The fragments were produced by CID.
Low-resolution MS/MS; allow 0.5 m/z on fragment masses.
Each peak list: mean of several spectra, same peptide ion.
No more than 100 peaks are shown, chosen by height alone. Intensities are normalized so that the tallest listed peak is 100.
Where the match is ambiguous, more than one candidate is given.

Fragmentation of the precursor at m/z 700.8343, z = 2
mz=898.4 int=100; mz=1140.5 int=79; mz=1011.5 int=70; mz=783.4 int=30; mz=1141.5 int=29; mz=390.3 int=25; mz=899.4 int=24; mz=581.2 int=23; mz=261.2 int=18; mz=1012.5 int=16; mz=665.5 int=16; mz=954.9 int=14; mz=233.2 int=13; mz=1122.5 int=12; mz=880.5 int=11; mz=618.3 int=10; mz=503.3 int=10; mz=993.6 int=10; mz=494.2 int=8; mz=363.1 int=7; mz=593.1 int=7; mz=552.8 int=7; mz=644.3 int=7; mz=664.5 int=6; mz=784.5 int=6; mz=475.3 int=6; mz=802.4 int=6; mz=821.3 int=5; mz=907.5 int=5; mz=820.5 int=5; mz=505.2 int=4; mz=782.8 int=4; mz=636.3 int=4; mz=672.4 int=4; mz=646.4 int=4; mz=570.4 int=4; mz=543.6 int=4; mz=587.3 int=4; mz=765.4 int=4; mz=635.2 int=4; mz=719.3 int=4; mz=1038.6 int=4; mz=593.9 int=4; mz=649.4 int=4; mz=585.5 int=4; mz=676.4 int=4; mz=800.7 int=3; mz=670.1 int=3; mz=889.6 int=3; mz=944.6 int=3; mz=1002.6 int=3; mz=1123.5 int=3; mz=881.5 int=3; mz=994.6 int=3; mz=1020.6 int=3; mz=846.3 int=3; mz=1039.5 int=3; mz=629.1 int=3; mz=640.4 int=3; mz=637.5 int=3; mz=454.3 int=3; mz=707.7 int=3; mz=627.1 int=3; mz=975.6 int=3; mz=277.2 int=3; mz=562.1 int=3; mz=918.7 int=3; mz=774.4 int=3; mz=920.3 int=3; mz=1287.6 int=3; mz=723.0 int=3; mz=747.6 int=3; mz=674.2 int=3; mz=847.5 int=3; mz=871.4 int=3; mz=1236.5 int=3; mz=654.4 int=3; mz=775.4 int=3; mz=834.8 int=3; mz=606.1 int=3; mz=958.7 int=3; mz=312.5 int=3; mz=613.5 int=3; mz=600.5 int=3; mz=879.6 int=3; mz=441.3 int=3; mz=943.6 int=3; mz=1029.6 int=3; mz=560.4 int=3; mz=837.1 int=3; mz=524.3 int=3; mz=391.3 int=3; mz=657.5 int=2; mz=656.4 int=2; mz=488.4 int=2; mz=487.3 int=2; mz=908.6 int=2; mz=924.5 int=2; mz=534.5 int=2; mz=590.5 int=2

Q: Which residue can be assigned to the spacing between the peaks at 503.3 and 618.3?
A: The residue mass of aspartate (D) is 115.0, which matches the gap of 115.0.

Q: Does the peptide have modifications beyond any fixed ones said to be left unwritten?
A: Nope.

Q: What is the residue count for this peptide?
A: Residues: 12.

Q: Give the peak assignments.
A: 363.1 y3+ +SEK, 494.2 y4+ +M, 581.2 y5+ +S, 783.4 y7+ +TT, 898.4 y8+ +D, 1011.5 y9+ +I, 1140.5 y10+ +E, 1287.6 y11+ +F, 261.2 b2+ +LF, 390.3 b3+ +E, 503.3 b4+ +I, 618.3 b5+ +D, 719.3 b6+ +T, 820.5 b7+ +T, 907.5 b8+ +S, 1038.6 b9+ +M, 765.4 y7-H2O+, 1122.5 y10-H2O+, 802.4 b7-H2O+, 1236.5 b11-H2O+, 233.2 a2+, 475.3 a4+, 391.3 b3+ isotope, 784.5 y7+ isotope, 899.4 y8+ isotope, 908.6 b8+ isotope, 1012.5 y9+ isotope, 1141.5 y10+ isotope

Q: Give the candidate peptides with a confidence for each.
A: LFEIDTTSMSEK
Match probability: 99%

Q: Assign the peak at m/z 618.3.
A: The ion b5+ gives the peak at m/z 618.3; it corresponds to the first 5 residues (LFEID), charge 1+.